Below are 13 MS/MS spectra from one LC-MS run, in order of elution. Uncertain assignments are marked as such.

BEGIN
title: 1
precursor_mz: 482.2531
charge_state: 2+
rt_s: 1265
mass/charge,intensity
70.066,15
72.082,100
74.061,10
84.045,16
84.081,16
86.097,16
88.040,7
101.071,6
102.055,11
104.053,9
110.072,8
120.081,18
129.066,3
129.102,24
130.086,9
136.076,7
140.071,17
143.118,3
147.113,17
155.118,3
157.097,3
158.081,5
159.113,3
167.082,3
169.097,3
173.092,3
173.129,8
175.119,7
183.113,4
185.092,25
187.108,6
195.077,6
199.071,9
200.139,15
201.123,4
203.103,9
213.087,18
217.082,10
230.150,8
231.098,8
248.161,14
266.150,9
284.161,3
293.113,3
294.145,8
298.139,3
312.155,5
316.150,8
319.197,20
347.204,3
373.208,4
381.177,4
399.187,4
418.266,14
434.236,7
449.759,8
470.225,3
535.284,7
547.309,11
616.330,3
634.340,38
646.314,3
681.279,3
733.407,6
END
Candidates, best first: not identified

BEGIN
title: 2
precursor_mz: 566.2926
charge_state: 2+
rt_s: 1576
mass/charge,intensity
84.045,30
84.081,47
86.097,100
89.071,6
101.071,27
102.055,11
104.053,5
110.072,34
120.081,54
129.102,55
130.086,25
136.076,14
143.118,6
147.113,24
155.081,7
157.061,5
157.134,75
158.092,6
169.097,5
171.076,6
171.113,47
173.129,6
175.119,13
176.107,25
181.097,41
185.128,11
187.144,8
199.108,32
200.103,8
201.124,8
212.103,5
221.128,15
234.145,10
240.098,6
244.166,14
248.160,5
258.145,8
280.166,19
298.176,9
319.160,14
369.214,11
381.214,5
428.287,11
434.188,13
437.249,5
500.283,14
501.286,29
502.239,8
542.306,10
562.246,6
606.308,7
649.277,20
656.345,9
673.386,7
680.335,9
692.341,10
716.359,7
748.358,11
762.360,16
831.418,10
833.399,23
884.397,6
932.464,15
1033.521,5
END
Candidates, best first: unknown

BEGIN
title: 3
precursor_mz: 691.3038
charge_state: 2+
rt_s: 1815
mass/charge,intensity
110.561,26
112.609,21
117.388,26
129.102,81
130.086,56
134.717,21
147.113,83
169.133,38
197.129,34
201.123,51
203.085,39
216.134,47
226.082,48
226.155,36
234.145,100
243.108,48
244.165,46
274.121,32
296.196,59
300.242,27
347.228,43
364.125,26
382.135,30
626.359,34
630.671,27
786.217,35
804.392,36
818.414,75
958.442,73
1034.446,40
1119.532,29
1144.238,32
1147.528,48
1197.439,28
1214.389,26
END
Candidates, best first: no peptide assigned

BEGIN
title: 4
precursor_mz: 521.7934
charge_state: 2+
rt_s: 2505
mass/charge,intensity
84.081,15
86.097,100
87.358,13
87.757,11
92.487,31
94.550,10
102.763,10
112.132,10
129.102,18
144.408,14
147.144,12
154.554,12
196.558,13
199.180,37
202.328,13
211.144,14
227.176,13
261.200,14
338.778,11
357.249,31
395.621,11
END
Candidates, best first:
* ILQDDTPIK (confidence 35%)
Identified fragments:
84.081 → immonium K-NH3
86.097 → immonium L/I
129.102 → y1-H2O
199.180 → a2
211.144 → internal-PI
227.176 → b2
357.249 → y3

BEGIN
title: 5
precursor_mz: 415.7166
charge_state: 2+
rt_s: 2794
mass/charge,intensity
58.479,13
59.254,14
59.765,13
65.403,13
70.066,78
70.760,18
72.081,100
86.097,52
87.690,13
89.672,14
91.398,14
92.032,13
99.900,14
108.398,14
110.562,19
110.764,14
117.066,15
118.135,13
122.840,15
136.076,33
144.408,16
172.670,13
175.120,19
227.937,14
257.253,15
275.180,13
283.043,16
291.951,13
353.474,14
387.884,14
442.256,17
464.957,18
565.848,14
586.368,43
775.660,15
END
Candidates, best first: not identified

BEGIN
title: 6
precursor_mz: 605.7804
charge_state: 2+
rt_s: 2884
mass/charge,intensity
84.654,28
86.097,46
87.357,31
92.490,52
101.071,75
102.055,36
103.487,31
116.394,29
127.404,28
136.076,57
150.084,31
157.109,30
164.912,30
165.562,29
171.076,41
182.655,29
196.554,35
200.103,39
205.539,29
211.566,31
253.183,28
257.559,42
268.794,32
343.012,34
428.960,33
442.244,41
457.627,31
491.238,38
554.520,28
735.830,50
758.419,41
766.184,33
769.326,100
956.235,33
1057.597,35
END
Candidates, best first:
* EAQLYDMNAR (confidence 50%)
Identified fragments:
86.097 → immonium L/I
101.071 → immonium Q
102.055 → a1
136.076 → immonium Y
157.109 → y1-H2O
491.238 → y4
769.326 → y6

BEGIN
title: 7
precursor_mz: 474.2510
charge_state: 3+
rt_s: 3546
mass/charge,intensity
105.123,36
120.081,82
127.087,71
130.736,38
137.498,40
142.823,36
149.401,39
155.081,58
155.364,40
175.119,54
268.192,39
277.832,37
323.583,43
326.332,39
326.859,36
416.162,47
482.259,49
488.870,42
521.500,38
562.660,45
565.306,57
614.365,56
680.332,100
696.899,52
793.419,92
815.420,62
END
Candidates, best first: no peptide assigned

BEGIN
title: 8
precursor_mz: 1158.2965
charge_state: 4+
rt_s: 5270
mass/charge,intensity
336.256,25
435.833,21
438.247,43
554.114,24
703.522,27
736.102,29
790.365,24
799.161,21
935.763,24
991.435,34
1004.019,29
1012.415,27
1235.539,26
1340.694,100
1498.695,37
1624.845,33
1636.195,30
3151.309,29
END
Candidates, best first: unidentified

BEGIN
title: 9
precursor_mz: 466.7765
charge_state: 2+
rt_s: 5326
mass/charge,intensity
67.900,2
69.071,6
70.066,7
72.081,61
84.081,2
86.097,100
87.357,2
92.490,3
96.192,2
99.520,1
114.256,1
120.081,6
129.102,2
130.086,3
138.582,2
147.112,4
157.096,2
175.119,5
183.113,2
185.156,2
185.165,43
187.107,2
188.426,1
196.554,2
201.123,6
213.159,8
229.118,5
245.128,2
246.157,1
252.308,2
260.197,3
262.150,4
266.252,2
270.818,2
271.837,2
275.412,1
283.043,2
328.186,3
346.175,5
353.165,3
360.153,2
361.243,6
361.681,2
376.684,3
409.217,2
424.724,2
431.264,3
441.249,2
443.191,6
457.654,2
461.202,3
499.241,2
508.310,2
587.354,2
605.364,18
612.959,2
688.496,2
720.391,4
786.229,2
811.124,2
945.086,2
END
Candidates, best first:
* VIDPFTIK (confidence 90%)
Elemental formula: C45H73N9O12
Intensity explained: 78%
Bonds covered: 6 of 7
Identified fragments:
70.066 → immonium P
72.081 → immonium V
84.081 → immonium K-NH3
86.097 → immonium L/I
120.081 → immonium F
129.102 → y1-H2O
130.086 → y1-NH3
147.112 → y1
185.165 → a2
201.123 → internal-ID-CO
213.159 → b2
229.118 → internal-ID
245.128 → internal-PF
260.197 → y2
328.186 → b3
346.175 → internal-PFT
360.153 → internal-DPF
361.243 → y3
461.202 → internal-DPFT
508.310 → y4
587.354 → y5-H2O
605.364 → y5
720.391 → y6

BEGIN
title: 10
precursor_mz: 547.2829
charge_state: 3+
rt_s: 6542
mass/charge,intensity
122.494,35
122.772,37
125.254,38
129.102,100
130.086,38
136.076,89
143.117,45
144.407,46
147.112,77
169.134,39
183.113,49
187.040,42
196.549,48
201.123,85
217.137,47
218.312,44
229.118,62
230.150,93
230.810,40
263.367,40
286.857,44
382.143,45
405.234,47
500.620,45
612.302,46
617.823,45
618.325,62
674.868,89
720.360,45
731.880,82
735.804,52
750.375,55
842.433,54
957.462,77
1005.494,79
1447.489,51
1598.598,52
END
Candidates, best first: unassigned

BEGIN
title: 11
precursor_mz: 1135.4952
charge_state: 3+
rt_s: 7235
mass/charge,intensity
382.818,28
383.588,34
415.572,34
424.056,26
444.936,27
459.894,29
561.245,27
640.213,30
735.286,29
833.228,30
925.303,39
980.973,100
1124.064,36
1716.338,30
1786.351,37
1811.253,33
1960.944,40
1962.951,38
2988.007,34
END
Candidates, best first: none found

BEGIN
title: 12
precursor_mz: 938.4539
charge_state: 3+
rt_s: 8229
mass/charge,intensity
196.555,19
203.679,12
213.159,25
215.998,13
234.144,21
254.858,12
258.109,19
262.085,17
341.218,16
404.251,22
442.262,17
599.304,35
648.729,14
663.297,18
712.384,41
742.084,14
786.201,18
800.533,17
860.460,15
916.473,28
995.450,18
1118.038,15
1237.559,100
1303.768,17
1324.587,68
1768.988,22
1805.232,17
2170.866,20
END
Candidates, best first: not identified

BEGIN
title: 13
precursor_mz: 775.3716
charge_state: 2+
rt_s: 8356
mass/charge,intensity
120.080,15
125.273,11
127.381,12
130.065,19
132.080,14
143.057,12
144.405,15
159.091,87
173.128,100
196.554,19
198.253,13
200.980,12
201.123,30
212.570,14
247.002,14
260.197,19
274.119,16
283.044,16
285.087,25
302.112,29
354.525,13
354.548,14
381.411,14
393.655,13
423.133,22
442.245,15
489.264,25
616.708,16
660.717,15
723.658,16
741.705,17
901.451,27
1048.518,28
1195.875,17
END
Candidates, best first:
* SWNVDLSVC[+57.0215]DLNK (confidence 40%)
* TVWDWELMNDIK (confidence 20%)
Identified fragments (top candidate):
159.091 → immonium W
274.119 → b2
489.264 → y4
901.451 → b8

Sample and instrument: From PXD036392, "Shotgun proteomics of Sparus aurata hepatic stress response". Biological source: Sparus aurata. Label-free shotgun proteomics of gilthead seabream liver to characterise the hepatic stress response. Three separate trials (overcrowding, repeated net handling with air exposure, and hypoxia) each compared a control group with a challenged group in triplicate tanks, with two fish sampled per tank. Experimental condition: material: liver; trial: net handling; time: 45 days. Peptides were generated by digestion with trypsin. Mass spectrometer: Q Exactive.